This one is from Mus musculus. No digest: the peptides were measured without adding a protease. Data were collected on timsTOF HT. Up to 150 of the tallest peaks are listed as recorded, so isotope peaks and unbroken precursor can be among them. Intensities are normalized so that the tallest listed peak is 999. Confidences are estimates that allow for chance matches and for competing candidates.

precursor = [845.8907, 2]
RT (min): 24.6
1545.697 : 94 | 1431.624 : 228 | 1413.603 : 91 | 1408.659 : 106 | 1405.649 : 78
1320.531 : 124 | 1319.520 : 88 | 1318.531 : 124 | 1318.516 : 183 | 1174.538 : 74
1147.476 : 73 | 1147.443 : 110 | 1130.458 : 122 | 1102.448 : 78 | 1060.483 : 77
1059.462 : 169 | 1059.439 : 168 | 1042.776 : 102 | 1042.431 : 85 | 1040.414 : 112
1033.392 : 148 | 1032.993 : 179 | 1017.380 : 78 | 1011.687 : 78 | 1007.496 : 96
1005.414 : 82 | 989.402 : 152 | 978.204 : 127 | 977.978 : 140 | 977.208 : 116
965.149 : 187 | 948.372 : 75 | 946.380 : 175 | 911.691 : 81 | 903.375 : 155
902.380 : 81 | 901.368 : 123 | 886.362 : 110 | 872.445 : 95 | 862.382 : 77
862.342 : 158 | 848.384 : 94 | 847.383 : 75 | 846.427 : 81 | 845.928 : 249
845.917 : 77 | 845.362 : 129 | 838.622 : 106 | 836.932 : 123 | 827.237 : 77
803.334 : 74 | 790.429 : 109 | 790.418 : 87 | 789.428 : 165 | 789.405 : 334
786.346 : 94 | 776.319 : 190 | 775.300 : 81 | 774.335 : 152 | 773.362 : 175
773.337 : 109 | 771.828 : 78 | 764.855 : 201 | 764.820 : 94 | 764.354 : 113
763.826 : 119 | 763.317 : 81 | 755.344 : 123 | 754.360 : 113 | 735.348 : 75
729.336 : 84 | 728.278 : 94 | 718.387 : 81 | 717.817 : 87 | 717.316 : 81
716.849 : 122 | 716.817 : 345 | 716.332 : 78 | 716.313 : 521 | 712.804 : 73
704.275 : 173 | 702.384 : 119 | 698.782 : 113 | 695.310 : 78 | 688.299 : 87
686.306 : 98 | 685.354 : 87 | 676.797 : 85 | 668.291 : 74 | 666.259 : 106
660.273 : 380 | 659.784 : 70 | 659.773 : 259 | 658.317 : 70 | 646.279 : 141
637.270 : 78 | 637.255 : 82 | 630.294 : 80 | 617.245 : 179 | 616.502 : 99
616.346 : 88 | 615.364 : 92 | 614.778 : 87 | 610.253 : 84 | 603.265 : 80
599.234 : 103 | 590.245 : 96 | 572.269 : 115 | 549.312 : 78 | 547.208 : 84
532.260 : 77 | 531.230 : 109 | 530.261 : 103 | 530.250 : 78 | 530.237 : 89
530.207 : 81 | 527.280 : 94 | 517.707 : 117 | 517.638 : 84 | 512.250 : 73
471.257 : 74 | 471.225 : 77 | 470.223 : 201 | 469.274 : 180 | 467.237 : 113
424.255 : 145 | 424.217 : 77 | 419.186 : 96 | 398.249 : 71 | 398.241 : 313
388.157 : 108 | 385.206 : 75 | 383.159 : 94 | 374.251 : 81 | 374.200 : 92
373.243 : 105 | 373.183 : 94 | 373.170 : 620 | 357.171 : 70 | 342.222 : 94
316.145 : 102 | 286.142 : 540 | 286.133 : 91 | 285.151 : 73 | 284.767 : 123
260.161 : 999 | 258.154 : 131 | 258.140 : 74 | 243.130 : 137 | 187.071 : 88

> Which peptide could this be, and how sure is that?
DAVSPTDSESSAGNILQ [high]

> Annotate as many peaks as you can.
y2 at 260.161, y3 at 373.243, y7 at 702.384, y8 at 789.405, y14 at 1405.649, b2 at 187.071, b3 at 286.142, b4 at 373.170, b5 at 470.223, b7 at 686.306, b8 at 773.337, b10 at 989.402, b12 at 1147.476, b14 at 1318.531, b15 at 1431.624, y2-NH3 at 243.130, y4-H2O at 469.274, y5-NH3 at 527.280, y7-NH3 at 685.354, b7-H2O at 668.291, b15-H2O at 1413.603, a3 at 258.140, VSPT internal at 385.206, GNIL internal at 398.241, PTDSE internal at 530.207, b5 M+1 at 471.225

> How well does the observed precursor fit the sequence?
Taking 845.8919 as the calculated m/z, the error equals -1.5 ppm.

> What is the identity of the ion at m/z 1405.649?
The peak at m/z 1405.649 comes from y14, that is, the last 14 residues (SPTDSESSAGNILQ), charge 1+.

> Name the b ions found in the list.
b2, b3, b4, b5, b7, b8, b10, b12, b14 and b15.

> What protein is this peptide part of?
Heparin cofactor 2 (Serpind1, P49182), residues 78 to 94.